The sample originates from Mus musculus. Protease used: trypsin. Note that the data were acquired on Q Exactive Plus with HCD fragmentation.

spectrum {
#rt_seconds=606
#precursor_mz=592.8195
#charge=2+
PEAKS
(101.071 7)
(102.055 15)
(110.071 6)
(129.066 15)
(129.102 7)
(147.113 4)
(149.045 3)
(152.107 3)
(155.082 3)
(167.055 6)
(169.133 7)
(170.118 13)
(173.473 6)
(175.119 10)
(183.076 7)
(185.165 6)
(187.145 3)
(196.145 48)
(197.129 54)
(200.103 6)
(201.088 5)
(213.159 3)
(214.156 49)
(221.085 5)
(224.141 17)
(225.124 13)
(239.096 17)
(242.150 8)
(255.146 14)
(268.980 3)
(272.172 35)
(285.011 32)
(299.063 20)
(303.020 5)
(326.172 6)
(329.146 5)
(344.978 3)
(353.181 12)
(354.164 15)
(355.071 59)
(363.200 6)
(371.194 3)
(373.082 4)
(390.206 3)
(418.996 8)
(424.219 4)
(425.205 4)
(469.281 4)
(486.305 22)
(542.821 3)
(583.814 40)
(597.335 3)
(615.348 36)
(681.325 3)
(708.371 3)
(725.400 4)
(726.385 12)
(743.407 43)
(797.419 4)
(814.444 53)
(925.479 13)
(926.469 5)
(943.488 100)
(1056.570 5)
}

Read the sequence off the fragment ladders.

Precursor record: m/z 592.8195 | charge 2+ | neutral mass 1183.624 Da.

y series, C-terminal residue first, counted from water plus a proton (19.018):
y1 175.119: +156.101 = R
y2 272.172: +97.053 = P
y? 486.305: +214.133 = a gap that could be L/I + T
y? 615.348: +129.043 = E
y? 743.407: +128.059 = Q
y? 814.444: +71.037 = A
y? 943.488: +129.044 = E
y? 1056.570: +113.082 = L/I
Mass difference, last y ion to MH+: 128.06 = Q

The b ions, taken from the N-terminus, build up from a proton (1.007):
b2 242.150: +241.143 = a gap that could be L/I + Q
b3 371.194: +129.044 = E

Reading, N- to C-terminus: QLEAQE[gap 214.133]PR (unresolved stretches are given as masses). Leu and Ile weigh the same, so both are written L.

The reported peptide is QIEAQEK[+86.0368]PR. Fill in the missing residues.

214.133: K[+86.0368], 214.132 by calculation
Total: 1183.620 Da calculated, 1183.624 Da from the precursor.

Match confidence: 0.90
Peak assignments: a(1) (101.071) | imm(E) (102.055) | y(1) (175.119) | internal-EA-H2O (183.076) | internal-AQ (200.103) | internal-EA (201.088) | a(2) (214.156) | b(2)-H2O (224.141) | b(2)-NH3 (225.124) | b(2) (242.150) | y(2)-NH3 (255.146) | y(2) (272.172) | internal-EAQ (329.146) | b(3)-H2O (353.181) | b(3)-NH3 (354.164) | y(5)-H2O++ (363.200) | b(3) (371.194) | b(4)-H2O (424.219) | b(4)-NH3 (425.205) | y(3)-NH3 (469.281) | y(3) (486.305) | prec-H2O++ (583.814) | y(4)-H2O (597.335) | y(4) (615.348) | b(6)-H2O (681.325) | y(5)-H2O (725.400) | y(5)-NH3 (726.385) | y(5) (743.407) | y(6)-NH3 (797.419) | y(6) (814.444) | y(7)-H2O (925.479) | y(7)-NH3 (926.469) | y(7) (943.488) | y(8) (1056.570)